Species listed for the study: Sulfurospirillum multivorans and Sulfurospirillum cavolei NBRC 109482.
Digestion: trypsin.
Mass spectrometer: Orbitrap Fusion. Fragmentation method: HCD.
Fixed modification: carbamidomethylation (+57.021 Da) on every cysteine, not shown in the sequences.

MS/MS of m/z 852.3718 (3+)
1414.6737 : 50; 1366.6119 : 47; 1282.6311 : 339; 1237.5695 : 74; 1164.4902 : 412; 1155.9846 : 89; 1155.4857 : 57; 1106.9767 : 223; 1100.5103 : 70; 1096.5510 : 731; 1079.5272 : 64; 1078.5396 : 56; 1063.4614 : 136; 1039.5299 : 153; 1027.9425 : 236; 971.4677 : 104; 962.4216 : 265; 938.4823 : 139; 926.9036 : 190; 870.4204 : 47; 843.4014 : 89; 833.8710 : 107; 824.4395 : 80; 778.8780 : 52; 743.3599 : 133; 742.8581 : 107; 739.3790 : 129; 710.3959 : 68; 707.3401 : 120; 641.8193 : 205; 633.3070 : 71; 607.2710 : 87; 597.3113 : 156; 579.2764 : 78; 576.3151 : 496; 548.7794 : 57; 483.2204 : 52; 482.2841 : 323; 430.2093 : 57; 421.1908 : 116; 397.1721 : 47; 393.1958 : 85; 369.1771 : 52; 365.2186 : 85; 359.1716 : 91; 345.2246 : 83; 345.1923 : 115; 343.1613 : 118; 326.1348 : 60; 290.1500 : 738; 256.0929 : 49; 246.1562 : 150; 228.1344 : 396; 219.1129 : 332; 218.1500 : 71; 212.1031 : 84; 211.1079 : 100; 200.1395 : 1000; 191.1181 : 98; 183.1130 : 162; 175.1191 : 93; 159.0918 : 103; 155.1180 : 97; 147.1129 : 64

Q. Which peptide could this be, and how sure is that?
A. NLDSAMAGEHYEHETMYPNFAK (prob. 0.99)

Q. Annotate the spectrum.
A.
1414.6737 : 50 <unassigned>; 1366.6119 : 47 <y11>; 1282.6311 : 339 <unassigned>; 1237.5695 : 74 <y10>; 1164.4902 : 412 <y20++>; 1155.9846 : 89 <y20-NH3++>; 1155.4857 : 57 <y20-H2O++>; 1106.9767 : 223 <y19++>; 1100.5103 : 70 <y9>; 1096.5510 : 731 <unassigned>; 1079.5272 : 64 <unassigned>; 1078.5396 : 56 <unassigned>; 1063.4614 : 136 <y18++>; 1039.5299 : 153 <unassigned>; 1027.9425 : 236 <y17++>; 971.4677 : 104 <y8>; 962.4216 : 265 <y16++>; 938.4823 : 139 <unassigned>; 926.9036 : 190 <y15++>; 870.4204 : 47 <y7>; 843.4014 : 89 <unassigned>; 833.8710 : 107 <y13++>; 824.4395 : 80 <unassigned>; 778.8780 : 52 <unassigned>; 743.3599 : 133 <unassigned>; 742.8581 : 107 <unassigned>; 739.3790 : 129 <y6>; 710.3959 : 68 <unassigned>; 707.3401 : 120 <unassigned>; 641.8193 : 205 <unassigned>; 633.3070 : 71 <unassigned>; 607.2710 : 87 <unassigned>; 597.3113 : 156 <unassigned>; 579.2764 : 78 <unassigned>; 576.3151 : 496 <y5>; 548.7794 : 57 <unassigned>; 483.2204 : 52 <b5-H2O>; 482.2841 : 323 <unassigned>; 430.2093 : 57 <int. PNFA>; 421.1908 : 116 <unassigned>; 397.1721 : 47 <unassigned>; 393.1958 : 85 <unassigned>; 369.1771 : 52 <unassigned>; 365.2186 : 85 <y3>; 359.1716 : 91 <int. PNF>; 345.2246 : 83 <unassigned>; 345.1923 : 115 <unassigned>; 343.1613 : 118 <b3>; 326.1348 : 60 <b3-NH3>; 290.1500 : 738 <unassigned>; 256.0929 : 49 <unassigned>; 246.1562 : 150 <unassigned>; 228.1344 : 396 <b2>; 219.1129 : 332 <int. FA>; 218.1500 : 71 <y2>; 212.1031 : 84 <int. PN>; 211.1079 : 100 <b2-NH3>; 200.1395 : 1000 <a2>; 191.1181 : 98 <int. FA-CO>; 183.1130 : 162 <y3++>; 175.1191 : 93 <unassigned>; 159.0918 : 103 <unassigned>; 155.1180 : 97 <unassigned>; 147.1129 : 64 <y1>

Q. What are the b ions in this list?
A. b2 and b3.

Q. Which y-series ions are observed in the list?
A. y1, y2, y3, y5, y6, y7, y8, y9, y10, y11, y13, y15, y16, y17, y18, y19 and y20.

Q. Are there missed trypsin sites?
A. Missed sites: 0.

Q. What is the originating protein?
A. Rubrerythrin (SMUL_1899, A0AA86AMF8, Sulfurospirillum multivorans), residues 111 to 132.